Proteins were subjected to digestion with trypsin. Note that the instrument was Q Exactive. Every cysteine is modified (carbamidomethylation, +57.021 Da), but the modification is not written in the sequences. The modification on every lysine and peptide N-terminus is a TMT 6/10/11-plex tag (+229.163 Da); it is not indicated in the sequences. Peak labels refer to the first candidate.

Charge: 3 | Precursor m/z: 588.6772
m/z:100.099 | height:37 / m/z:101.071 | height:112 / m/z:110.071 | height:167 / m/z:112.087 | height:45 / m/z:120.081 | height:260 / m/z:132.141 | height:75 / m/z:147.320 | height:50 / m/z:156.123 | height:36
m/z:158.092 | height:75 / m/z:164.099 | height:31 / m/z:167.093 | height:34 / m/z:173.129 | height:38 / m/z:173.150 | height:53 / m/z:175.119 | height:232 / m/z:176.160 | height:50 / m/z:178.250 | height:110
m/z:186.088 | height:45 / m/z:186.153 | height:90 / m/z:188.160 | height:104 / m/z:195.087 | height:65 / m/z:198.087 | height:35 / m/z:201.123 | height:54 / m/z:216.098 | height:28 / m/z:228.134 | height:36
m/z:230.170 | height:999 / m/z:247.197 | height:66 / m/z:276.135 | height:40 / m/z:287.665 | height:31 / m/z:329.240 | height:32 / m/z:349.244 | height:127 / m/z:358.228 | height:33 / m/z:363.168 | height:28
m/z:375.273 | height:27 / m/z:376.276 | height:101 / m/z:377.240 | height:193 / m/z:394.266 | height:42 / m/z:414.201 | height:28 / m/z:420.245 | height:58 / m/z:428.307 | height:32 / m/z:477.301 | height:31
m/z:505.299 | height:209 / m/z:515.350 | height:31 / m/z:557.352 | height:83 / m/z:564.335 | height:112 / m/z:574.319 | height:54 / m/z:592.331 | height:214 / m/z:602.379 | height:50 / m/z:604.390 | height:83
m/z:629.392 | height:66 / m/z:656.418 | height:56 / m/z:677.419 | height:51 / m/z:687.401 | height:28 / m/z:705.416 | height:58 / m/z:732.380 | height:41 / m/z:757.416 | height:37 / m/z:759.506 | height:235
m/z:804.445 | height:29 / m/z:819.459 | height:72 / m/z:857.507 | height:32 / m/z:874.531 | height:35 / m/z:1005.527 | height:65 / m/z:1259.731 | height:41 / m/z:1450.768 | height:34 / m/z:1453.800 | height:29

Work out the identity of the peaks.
{"230.17": "whole tag", "120.08": "immonium F", "759.51": "y4", "175.12": "y1", "592.33": "b3", "505.30": "b2", "377.24": "b1", "349.24": "a1", "101.07": "immonium Q", "564.34": "a3", "158.09": "y1-17", "819.46": "b5", "629.39": "y3-17", "1005.53": "b7", "705.42": "b4", "574.32": "b3-18", "677.42": "a4", "112.09": "immonium R-17", "1259.73": "y9", "874.53": "y5", "857.51": "y5-17", "515.35": "y2-17", "477.30": "a2", "687.40": "b4-18", "414.20": "int(LNAD)"}

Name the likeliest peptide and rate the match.
1) FQSLNADINKR (confidence 99%)

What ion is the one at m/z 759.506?
The peak at m/z 759.506 comes from y4, that is, the last 4 residues (INKR), charge 1+.